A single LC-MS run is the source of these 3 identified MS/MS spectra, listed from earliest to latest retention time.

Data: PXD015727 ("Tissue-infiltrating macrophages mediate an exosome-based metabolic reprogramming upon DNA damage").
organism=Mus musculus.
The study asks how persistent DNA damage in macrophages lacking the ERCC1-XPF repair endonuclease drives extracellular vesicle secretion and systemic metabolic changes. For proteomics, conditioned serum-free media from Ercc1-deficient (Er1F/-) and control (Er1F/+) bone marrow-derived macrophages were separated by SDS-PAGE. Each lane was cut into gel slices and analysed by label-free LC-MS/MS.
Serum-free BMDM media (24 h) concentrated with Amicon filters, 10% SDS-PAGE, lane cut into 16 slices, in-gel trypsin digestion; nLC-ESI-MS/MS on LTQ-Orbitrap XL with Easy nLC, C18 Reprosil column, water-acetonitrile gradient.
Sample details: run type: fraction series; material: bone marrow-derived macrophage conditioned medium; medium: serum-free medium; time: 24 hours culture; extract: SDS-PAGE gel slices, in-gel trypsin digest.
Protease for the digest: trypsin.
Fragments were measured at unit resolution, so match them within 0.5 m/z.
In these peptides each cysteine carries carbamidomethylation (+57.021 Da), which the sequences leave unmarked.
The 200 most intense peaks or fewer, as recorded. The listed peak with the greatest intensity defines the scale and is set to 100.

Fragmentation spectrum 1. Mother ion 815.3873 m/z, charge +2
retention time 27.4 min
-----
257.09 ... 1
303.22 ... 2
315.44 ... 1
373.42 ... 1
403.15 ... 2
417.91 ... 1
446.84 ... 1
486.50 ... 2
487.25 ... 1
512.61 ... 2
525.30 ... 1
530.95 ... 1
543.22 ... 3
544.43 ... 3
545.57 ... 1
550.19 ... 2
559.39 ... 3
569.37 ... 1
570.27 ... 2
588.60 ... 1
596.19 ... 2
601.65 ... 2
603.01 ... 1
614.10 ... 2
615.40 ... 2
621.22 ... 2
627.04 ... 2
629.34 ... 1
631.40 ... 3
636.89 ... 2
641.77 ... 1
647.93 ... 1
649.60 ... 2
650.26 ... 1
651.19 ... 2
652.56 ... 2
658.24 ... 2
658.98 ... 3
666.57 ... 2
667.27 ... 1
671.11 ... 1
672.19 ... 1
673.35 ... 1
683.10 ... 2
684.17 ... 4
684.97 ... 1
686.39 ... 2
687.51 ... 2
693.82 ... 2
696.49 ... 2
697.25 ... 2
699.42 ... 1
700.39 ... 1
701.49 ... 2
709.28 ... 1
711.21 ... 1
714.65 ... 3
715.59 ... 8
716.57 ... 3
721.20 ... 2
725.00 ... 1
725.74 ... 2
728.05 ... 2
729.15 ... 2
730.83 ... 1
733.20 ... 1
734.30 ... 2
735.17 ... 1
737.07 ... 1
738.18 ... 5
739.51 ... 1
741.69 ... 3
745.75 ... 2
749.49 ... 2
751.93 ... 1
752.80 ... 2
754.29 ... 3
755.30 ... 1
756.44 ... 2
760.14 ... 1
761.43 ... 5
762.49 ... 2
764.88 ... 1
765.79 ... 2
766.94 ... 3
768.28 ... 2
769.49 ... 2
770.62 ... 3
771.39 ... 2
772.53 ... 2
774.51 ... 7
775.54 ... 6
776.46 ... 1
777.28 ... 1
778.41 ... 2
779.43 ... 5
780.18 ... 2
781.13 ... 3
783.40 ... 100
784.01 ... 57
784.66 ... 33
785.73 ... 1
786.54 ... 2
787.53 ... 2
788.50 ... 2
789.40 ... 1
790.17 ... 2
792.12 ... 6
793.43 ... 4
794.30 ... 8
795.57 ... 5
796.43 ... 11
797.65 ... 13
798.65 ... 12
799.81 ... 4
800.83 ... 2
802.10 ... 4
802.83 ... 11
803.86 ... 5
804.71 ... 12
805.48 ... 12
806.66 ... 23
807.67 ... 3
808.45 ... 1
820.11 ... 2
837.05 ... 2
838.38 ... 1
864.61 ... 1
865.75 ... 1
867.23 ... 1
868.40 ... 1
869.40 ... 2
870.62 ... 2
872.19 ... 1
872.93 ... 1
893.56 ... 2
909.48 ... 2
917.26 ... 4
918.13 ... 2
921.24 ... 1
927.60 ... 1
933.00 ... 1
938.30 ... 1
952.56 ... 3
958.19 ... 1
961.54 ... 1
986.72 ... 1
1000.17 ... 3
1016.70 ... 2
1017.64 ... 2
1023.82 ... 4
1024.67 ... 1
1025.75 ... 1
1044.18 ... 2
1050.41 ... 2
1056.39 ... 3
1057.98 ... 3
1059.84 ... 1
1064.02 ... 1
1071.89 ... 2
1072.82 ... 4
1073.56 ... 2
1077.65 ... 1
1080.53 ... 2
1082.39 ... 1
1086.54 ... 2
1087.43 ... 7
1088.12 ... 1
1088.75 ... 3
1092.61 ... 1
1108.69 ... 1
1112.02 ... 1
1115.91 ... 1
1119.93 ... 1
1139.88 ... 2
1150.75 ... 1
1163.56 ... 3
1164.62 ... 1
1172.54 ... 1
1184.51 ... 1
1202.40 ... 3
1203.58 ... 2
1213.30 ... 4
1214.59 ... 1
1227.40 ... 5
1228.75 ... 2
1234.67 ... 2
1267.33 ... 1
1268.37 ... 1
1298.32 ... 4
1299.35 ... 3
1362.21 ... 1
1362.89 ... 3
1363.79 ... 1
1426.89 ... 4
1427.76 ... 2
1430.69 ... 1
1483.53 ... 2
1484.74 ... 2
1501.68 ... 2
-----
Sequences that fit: {"AQVEDAFRYM(ox)AQGK": "fairly high, 90%"}
Backbone bonds with an ion: 7 of 13
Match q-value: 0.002
Order not fixed by the main ion series: A1-E4, A11-K14
Assigned peaks:
  1087.43 y9
  1227.40 b10
  761.43 b7
  917.26 b8
  1202.40 y10
  543.22 b5
  762.49 b7 isotope
  918.13 b8 isotope
  869.40 y7
  614.10 b6
  403.15 y4
  1080.53 b9
  1203.58 y10 isotope

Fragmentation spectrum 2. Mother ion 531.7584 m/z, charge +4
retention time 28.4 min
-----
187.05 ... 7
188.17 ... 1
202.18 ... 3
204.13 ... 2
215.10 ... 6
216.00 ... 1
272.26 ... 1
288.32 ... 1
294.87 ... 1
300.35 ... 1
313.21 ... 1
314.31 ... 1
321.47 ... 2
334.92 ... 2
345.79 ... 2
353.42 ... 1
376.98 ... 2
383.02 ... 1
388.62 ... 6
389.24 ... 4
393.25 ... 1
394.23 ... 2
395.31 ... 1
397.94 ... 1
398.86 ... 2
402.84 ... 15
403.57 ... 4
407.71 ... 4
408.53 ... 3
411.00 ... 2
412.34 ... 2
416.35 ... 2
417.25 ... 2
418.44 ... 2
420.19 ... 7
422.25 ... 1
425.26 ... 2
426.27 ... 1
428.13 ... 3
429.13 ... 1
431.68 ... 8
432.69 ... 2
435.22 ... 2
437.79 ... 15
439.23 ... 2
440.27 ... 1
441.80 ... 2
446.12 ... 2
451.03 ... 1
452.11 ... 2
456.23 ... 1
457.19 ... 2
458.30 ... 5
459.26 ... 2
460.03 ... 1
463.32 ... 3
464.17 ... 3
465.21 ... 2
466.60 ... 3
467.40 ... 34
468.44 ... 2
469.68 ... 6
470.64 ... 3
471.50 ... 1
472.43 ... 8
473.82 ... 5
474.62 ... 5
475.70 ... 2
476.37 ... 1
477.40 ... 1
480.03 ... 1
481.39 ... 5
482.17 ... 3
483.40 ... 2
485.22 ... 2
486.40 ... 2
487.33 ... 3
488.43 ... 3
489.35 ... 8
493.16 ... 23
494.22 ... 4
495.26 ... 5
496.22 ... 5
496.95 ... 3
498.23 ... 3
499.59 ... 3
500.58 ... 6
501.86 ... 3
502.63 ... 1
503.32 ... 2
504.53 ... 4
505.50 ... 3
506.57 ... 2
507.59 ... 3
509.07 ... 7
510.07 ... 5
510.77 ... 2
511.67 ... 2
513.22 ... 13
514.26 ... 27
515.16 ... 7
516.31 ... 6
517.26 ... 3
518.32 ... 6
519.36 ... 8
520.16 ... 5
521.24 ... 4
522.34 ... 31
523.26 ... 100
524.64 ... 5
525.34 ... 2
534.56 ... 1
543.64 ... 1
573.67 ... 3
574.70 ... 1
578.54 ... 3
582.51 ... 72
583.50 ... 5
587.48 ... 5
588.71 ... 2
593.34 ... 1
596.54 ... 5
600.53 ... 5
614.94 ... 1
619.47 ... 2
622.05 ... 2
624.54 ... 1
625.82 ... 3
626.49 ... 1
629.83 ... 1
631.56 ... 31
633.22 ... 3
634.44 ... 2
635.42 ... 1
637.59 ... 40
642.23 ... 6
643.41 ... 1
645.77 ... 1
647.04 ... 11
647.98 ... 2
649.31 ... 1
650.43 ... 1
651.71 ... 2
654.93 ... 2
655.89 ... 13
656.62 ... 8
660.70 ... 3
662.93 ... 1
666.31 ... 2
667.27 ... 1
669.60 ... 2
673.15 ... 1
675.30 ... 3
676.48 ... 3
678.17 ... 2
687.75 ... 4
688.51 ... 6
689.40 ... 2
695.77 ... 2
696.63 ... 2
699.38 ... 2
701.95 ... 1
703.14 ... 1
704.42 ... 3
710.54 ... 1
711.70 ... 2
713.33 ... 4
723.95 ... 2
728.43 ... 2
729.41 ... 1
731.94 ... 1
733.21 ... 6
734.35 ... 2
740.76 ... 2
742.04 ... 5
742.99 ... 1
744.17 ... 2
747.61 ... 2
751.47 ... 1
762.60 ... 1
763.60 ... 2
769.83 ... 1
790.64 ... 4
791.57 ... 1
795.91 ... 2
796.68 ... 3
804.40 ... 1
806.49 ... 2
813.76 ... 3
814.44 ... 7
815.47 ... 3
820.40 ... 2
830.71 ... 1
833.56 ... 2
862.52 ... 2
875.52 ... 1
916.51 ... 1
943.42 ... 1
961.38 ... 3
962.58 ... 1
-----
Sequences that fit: {"TIKALDGDFTEENRAQCR": "high, 99%"}
Backbone bonds with an ion: 6 of 17
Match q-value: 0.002
Order not fixed by the main ion series: T1-I2, K3-G7, T10-E11, N13-R18
Assigned peaks:
  523.26 b10-H2O++ or b10-NH3++
  582.51 y9++
  637.59 y16+++
  467.40 y7++
  437.79 y10+++
  402.84 y6++
  655.89 y10++
  647.04 y10-H2O++
  431.68 y10-H2O+++
  472.43 b9-H2O++
  814.44 b8
  215.10 b2
  815.47 b8 isotope
  699.38 b7

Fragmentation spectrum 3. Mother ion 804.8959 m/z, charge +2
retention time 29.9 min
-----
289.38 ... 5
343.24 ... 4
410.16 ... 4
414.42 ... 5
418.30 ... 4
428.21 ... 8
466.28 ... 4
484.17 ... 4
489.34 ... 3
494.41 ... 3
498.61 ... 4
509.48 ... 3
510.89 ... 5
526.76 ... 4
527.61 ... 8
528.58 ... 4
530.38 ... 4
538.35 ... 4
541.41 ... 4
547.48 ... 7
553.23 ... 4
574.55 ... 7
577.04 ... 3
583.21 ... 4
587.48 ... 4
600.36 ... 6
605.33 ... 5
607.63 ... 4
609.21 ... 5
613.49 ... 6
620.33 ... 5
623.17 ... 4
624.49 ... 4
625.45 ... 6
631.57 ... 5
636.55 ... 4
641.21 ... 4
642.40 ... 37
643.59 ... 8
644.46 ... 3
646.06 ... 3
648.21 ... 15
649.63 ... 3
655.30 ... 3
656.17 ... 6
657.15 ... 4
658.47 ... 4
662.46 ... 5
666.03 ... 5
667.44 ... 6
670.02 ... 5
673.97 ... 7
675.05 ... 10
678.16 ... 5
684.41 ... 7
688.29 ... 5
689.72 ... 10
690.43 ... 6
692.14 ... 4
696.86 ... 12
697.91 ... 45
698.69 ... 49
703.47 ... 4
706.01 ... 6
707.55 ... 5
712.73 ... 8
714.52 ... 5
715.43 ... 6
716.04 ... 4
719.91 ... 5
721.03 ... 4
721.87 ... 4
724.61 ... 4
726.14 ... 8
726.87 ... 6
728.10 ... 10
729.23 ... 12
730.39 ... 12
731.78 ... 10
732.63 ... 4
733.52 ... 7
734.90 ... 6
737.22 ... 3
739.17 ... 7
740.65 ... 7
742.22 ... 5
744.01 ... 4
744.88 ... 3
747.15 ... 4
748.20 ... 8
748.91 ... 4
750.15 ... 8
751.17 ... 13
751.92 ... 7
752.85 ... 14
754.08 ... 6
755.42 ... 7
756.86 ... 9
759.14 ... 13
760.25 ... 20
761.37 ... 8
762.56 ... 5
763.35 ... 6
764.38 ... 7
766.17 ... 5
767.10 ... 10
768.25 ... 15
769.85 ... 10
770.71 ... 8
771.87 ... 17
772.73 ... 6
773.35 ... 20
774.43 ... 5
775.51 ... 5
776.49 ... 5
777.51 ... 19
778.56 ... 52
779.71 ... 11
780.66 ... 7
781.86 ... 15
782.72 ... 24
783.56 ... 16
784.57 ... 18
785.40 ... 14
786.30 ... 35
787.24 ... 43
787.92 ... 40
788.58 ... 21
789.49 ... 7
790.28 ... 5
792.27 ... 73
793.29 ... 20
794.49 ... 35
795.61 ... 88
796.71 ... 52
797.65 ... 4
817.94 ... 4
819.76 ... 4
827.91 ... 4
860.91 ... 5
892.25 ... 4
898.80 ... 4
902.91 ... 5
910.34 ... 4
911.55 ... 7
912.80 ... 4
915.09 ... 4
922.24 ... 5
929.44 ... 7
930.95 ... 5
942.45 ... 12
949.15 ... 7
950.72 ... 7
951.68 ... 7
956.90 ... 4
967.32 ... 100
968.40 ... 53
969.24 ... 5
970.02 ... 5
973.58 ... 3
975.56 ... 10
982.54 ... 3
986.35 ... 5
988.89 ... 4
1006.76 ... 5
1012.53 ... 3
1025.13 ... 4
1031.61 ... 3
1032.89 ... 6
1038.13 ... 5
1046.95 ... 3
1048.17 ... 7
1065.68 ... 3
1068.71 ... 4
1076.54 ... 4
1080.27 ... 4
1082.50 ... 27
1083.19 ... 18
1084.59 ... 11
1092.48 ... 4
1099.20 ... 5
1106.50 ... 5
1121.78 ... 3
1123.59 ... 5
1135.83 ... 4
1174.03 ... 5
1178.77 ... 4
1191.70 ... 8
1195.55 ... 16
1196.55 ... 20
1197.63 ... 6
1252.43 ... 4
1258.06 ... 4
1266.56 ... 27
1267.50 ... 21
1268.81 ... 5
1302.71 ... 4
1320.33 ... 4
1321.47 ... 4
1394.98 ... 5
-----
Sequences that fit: {"TIKALDGDFTEENR": "high, 99%"}
Backbone bonds with an ion: 7 of 13
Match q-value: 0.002
Order not fixed by the main ion series: T1-I2, G7-F9, T10-E11, E12-R14
Assigned peaks:
  967.32 y8
  968.40 y8 isotope
  697.91 y12++
  642.40 b6
  1082.50 y9
  1266.56 y11
  1267.50 y11 isotope
  1195.55 y10
  648.21 y5
  1191.70 b11
  643.59 b6 isotope
  418.30 y3
  343.24 b3